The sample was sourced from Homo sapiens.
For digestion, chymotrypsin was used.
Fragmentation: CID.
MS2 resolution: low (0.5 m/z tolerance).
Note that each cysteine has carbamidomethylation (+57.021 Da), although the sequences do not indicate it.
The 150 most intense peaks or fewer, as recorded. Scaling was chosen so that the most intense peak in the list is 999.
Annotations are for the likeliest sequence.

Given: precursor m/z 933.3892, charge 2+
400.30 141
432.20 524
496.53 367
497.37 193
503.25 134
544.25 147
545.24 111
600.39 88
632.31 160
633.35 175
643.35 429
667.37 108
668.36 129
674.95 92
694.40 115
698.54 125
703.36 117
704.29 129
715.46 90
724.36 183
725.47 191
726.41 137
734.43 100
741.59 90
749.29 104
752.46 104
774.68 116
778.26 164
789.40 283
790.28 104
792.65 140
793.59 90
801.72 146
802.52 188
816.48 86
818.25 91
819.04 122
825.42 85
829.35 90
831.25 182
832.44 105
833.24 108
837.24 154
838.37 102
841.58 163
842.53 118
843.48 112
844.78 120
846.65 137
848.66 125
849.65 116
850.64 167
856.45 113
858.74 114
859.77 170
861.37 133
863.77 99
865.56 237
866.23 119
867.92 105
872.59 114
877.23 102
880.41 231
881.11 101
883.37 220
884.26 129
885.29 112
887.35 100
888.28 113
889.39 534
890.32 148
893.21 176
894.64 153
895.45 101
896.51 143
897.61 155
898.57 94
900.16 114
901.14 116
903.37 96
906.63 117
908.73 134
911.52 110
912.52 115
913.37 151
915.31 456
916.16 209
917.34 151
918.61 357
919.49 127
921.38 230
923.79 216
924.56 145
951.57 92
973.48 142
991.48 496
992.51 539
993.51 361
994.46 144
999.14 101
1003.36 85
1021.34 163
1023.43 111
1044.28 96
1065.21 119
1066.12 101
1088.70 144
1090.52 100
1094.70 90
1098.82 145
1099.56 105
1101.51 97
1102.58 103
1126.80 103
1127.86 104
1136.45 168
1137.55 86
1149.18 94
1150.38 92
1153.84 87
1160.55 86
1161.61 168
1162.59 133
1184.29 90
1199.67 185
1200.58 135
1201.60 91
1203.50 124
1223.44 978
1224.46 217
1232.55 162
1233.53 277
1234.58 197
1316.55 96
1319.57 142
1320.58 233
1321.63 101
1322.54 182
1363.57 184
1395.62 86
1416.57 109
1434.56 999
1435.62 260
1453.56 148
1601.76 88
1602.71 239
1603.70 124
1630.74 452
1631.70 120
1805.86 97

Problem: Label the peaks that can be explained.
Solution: y4 (432.20) | y5 (503.25) | b5 (544.25) | b6 (643.35) | y7 (778.26) | b9 (973.48) | y9-18 (1003.36) | y9 (1021.34) | y10 (1136.45) | y10 13C (1137.55) | b11 (1203.50) | y11 (1223.44) | y11 13C (1224.46) | y12 (1322.54) | b12 (1363.57) | b13-18 (1416.57) | b13 (1434.56) | b13 13C (1435.62) | y13 (1453.56) | b15 (1630.74) | b15 13C (1631.70)

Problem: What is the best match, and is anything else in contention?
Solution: VAEIMVSDQDDCAPVGC (99%)

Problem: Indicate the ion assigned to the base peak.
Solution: What appears at m/z 1434.56 is b13, namely the first 13 residues (VAEIMVSDQDDCA), charge 1+.

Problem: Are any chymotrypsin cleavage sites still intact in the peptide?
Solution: None present.